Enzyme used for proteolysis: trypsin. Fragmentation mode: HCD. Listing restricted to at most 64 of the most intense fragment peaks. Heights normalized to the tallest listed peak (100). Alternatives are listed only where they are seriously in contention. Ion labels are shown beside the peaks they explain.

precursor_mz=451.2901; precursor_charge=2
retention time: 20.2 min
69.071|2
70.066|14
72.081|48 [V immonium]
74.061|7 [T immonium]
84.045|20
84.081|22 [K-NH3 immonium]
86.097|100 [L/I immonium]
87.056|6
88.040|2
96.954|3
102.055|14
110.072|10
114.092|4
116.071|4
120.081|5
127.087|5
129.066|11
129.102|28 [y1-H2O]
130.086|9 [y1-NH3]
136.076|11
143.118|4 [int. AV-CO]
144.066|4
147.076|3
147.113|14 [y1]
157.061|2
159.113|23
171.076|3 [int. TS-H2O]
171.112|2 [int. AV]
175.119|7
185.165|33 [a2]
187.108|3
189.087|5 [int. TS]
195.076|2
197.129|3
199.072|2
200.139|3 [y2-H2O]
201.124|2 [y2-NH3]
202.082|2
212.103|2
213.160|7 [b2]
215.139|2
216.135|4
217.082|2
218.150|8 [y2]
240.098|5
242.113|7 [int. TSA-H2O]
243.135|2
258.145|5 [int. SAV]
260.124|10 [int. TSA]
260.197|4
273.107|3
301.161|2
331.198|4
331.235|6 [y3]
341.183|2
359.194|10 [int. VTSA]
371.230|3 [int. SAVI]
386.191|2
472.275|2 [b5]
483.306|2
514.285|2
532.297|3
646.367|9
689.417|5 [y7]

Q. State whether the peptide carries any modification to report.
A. No modifications to list.

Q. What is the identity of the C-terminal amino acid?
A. Lysine (K)

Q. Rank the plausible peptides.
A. LVTSAVIAK
Match confidence: 0.98

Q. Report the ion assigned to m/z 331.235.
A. m/z 331.235 represents y3, namely the last 3 residues (IAK), charge 1+.

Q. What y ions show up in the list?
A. y1, y2, y3 and y7.